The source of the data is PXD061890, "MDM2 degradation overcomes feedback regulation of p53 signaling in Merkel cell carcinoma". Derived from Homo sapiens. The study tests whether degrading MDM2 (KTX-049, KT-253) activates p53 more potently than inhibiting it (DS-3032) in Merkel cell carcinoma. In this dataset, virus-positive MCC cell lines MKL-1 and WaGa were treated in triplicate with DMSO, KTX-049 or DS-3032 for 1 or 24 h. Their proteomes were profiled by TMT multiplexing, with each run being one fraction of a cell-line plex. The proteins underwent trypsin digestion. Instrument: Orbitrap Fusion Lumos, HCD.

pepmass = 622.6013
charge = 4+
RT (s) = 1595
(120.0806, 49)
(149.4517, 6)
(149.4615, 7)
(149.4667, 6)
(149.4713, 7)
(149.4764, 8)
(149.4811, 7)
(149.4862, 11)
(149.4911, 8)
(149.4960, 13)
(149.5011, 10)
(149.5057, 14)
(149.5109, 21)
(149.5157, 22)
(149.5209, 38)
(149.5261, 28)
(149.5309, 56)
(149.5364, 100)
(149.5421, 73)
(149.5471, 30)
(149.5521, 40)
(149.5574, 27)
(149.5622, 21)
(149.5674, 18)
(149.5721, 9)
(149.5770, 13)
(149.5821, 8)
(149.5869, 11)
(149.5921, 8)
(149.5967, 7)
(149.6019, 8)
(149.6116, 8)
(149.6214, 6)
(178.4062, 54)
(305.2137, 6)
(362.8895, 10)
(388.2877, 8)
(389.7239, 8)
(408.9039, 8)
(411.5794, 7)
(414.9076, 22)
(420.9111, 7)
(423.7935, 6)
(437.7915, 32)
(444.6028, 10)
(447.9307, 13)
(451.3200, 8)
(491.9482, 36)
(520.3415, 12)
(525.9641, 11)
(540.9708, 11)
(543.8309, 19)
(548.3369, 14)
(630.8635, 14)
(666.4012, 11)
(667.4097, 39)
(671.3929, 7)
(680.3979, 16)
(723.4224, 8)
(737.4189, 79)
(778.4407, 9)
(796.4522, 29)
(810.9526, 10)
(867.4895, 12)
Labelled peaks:
- 120.0806: immonium F
- 305.2137: intact tag
- 362.8895: b4+++
- 389.7239: y4-H2O++
- 420.9111: b6+++
- 437.7915: b2++
- 451.3200: y1
- 491.9482: b8+++
- 520.3415: y2
- 540.9708: b9+++
- 543.8309: b4++
- 630.8635: b6++
- 667.4097: y3
- 671.3929: b7-H2O++
- 680.3979: b7++
- 737.4189: b8++
- 778.4407: y4-H2O
- 796.4522: y4
- 810.9526: b9++
- 867.4895: y5
Peptide call: [+304.2071]-K[+304.2071]HPDSSVNFAEFS[-18.0106]K[+304.2071] (90%)
Mods: a TMTpro tag on the N-terminus, a TMTpro tag on K1, dehydration on S13 and a TMTpro tag on K14 | Formula: C95[13C]21H178N22[15N]6O31 | Precursor mass error: +0.9 ppm | Matched intensity: 33% | Bond coverage: 10 of 13 | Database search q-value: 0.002 | Protein match: High mobility group protein B2 (HMGB2, P26583) | Species: Homo sapiens | Precursor neutral mass: 2486.376 Da